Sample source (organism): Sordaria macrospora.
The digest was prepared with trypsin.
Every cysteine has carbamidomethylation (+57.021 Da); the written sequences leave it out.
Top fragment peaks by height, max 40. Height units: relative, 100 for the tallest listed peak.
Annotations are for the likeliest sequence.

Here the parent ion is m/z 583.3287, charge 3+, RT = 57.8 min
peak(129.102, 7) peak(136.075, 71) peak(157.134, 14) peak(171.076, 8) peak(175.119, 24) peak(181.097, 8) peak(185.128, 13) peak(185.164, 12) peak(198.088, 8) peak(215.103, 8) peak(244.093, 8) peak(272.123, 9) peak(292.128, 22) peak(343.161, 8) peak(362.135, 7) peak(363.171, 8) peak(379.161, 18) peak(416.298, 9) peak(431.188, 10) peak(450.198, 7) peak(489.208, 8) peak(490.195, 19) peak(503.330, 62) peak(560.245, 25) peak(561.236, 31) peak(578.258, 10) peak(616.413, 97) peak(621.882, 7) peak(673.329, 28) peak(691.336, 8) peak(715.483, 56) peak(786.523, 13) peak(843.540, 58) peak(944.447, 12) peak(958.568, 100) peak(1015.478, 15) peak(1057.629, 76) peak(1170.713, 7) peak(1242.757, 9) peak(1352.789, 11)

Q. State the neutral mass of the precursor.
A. Mass (neutral) 1746.964 Da, computed as (m/z − 1.00728) × 3.

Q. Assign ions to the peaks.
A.
175.119  y1 +R
416.298  y3 +IK
503.330  y4 +S
616.413  y5 +L
715.483  y6 +V
786.523  y7 +A
843.540  y8 +G
958.568  y9 +D
1057.629  y10 +V
1170.713  y11 +I
379.161  b3 +QSY
578.258  b5 +QA
691.336  b6 +I
1352.789  y13-NH3
198.088  b2-H2O
362.135  b3-NH3
489.208  b4-H2O
490.195  b4-NH3
560.245  b5-H2O
561.236  b5-NH3
673.329  b6-H2O
944.447  b9-H2O
1015.478  b10-H2O
157.134  int AI-CO
185.128  int AI
215.103  int VD
244.093  int DGA
272.123  int VDG
292.128  int YQ
343.161  int VDGA
450.198  int SYQA
136.075  Imm-Y

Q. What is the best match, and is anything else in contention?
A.
1. QSYQAIVDGAVLSIKR, probability 0.99

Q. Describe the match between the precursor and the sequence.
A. m/z calculated: 583.3282. Resulting error: +0.8 ppm.